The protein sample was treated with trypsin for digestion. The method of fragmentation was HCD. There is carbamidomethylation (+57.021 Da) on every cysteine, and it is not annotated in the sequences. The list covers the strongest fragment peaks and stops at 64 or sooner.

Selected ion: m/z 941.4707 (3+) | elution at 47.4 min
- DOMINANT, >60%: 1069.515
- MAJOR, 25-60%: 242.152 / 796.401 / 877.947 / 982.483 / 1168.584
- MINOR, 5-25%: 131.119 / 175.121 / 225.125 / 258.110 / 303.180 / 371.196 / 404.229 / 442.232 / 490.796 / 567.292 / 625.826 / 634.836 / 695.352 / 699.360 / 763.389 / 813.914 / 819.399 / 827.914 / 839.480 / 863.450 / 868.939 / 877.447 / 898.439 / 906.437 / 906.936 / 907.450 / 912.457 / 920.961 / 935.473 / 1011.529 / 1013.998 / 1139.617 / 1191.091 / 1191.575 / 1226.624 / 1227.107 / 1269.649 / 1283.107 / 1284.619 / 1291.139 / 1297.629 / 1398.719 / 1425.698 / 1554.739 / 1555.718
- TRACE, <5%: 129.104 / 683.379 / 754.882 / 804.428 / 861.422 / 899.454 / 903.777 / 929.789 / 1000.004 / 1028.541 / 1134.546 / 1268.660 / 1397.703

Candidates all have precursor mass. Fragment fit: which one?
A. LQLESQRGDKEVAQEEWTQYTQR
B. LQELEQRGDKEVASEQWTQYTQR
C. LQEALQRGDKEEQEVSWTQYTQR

Choose C, LQEALQRGDKEEQEVSWTQYTQR. Matching the b and y ions to the spectrum gives 13 for A, 13 for B and 32 for C.

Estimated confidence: secure, 99%
Assignments: 175.121: y(1) | 225.125: b(2)-NH3 | 242.152: b(2) | 258.110: QE internal | 303.180: y(2) | 371.196: b(3) | 404.229: y(3) | 442.232: b(4) | 567.292: y(4) | 625.826: b(11)-H2O++ | 634.836: b(11)++ | 683.379: b(6) | 695.352: y(5) | 699.360: b(12)++ | 754.882: b(13)-NH3++ | 763.389: b(13)++ | 796.401: y(6) | 819.399: b(14)-NH3++ | 827.914: b(14)++ | 839.480: b(7) | 868.939: b(15)-NH3++ | 877.447: b(15)++ | 877.947: b(15)++ iso1 | 903.777: y(22)+++ | 906.437: y(14)++ | 906.936: y(14)++ iso1 | 912.457: b(16)-NH3++ | 920.961: b(16)++ | 935.473: parent-H2O+++ | 982.483: y(7) | 1011.529: b(9) | 1013.998: b(17)++ | 1069.515: y(8) | 1134.546: y(18)++ | 1139.617: b(10) | 1168.584: y(9) | 1191.091: y(19)++ | 1268.660: b(11) | 1291.139: y(21)++ | 1297.629: y(10) | 1397.703: b(12) | 1425.698: y(11) | 1554.739: y(12)